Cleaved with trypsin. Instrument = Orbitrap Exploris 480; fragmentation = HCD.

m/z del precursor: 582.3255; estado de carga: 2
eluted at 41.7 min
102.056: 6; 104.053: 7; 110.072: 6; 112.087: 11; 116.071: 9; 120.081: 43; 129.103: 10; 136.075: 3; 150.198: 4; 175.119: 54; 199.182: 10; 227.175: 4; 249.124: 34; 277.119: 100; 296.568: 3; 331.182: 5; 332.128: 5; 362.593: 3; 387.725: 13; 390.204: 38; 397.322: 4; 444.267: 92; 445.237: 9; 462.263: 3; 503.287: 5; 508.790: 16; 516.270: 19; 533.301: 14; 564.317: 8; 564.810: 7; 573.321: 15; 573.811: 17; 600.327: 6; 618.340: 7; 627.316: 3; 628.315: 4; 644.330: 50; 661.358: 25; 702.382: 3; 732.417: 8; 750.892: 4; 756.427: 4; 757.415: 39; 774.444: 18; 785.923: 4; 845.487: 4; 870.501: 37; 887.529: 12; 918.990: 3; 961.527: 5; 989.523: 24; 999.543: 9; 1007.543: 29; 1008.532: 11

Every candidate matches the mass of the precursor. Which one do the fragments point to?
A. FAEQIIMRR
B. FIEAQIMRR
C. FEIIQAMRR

C
Tally of matched b and y ions: 5 for A, 8 for B and 15 for C.

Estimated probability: 99%
Interpreted peaks:
175.119 → y1
462.263 → y3
533.301 → y4
661.358 → y5
331.182 → y5^2+
774.444 → y6
387.725 → y6^2+
887.529 → y7
444.267 → y7^2+
508.790 → y8^2+
277.119 → b2
390.204 → b3
503.287 → b4
702.382 → b6
989.523 → b8
445.237 → y3-17
516.270 → y4-17
644.330 → y5-17
757.415 → y6-17
870.501 → y7-17
999.543 → y8-17
249.124 → a2
961.527 → a8
573.321 → p-18^2+
573.811 → p-17^2+
199.182 → int II-28
227.175 → int II
102.056 → Imm-E
104.053 → Imm-M
112.087 → Imm-R-17
120.081 → Imm-F